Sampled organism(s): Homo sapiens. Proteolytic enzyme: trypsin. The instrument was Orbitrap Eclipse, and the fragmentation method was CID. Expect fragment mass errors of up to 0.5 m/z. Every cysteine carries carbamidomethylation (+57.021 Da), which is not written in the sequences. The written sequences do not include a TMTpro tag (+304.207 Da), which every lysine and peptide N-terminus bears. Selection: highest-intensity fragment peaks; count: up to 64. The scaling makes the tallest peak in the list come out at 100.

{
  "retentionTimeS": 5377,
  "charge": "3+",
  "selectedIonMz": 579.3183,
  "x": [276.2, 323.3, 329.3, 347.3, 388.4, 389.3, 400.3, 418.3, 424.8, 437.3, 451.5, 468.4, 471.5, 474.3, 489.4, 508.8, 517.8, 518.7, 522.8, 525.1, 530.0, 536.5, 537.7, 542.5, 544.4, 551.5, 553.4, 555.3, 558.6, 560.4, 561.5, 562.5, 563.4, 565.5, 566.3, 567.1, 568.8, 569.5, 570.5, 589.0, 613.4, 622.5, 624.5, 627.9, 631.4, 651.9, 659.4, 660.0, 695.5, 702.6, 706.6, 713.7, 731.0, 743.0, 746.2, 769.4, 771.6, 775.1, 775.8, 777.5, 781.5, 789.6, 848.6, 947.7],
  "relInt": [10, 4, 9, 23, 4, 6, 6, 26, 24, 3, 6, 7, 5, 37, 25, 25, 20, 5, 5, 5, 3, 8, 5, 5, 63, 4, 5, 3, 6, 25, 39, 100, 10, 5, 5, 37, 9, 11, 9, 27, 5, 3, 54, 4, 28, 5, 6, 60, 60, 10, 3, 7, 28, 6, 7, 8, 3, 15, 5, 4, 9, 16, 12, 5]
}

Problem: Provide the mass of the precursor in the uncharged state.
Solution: The expression (m/z − 1.00728) × 3 evaluates to 1734.933 Da.

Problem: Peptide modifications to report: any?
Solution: Negative.

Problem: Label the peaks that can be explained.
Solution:
* 276.2 = y2 +TR
* 347.3 = y3 +A
* 418.3 = y4 +A
* 489.4 = y5 +A
* 560.4 = y6 +A
* 631.4 = y7 +A
* 702.6 = y8 +A
* 789.6 = y9 +S
* 551.5 = y13(2+)
* 706.6 = b4
* 777.5 = b5 +A
* 848.6 = b6 +A
* 424.8 = b6(2+)
* 947.7 = b7 +V
* 517.8 = b8(2+) +S
* 553.4 = b9(2+) +A
* 589.0 = b10(2+) +A
* 624.5 = b11(2+) +A
* 660.0 = b12(2+) +A
* 695.5 = b13(2+) +A
* 731.0 = b14(2+) +A
* 781.5 = b15(2+) +T
* 329.3 = y3-H2O
* 400.3 = y4-H2O
* 613.4 = y7-H2O
* 771.6 = y9-H2O
* 544.4 = b9-H2O(2+)

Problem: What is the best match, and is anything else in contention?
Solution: {"WGSAAAVSAAAAAATR": "99%"}